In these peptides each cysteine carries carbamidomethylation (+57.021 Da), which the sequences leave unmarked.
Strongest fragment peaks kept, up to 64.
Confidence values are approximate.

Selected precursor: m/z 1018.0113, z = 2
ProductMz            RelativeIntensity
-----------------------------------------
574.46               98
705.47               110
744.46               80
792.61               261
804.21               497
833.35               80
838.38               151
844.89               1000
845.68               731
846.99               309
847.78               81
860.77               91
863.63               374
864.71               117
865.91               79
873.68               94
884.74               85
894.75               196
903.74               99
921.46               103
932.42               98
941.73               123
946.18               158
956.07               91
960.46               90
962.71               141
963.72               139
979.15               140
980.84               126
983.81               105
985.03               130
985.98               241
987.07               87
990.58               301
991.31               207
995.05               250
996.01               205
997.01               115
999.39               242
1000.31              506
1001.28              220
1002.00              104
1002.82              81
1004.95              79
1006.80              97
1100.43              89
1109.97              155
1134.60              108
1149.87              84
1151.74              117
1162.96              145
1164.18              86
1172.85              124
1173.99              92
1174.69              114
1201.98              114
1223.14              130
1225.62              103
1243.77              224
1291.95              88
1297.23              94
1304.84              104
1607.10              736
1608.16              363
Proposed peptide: SEVIPAFEEAVASMSVGGVR, very high
Modified residues: none
Monoisotopic mass: 2034.0092 Da
Precursor mass error: -0.6 ppm
Bond coverage: 9 of 19
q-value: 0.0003
Neutral mass: 2034.008 Da
Order taken from the database: S1-V3, P5-F7, E9-A10, S15-R20
Annotation: 574.46: y(6), 705.47: y(7), 744.46: b(7), 792.61: y(8), 804.21: y(16)²⁺, 860.77: y(17)²⁺, 863.63: y(9), 864.71: y(9)+i, 873.68: b(8), 962.71: y(10), 1172.85: b(11), 1173.99: b(11)+i, 1243.77: b(12), 1291.95: y(13), 1607.10: y(16), 1608.16: y(16)+i

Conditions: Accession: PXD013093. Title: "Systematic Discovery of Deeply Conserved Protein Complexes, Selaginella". Species sampled: Selaginella moellendorffii. Sample details: run type: fraction series; material: green tissue; extract: native protein extract, size exclusion chromatography; fraction: SEC fraction 30. The peptides come from proteins digested with trypsin. MS used: Orbitrap Fusion Lumos. Expect fragment mass errors of up to 0.5 m/z.